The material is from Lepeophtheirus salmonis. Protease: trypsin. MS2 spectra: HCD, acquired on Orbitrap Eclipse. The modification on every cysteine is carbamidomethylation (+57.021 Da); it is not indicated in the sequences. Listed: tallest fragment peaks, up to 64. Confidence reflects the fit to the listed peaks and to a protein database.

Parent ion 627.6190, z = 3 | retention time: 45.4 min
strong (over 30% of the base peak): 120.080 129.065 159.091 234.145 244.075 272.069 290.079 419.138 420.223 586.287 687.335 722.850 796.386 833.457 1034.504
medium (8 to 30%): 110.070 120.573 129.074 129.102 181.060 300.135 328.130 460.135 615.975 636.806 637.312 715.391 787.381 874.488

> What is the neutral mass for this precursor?
1879.835 Da, from (m/z − 1.00728) × 3.

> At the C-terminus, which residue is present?
Lysine, K.

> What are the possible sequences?
ECFATTHCIQNVWSK, probability 99%

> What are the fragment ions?
110.070 (Imm-H), 120.080 (Imm-F), 129.102 (y1-H2O), 159.091 (Imm-W), 234.145 (y2), 272.069 (b2-H2O), 290.079 (b2), 419.138 (b3-H2O), 420.223 (y3), 586.287 (y9++), 636.806 (y10++), 637.312 (y10++ 13C), 687.335 (y11++), 722.850 (y12++), 787.381 (y13-H2O++), 796.386 (y13++), 874.488 (y7), 1034.504 (y8)

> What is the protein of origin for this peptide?
Uncharacterized protein (A0A0K2U7X5), residues 45 to 59 (not unique: other genes encoding it, 3).

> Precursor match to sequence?
The calculated m/z comes out at 627.6188, for an error of +0.3 ppm.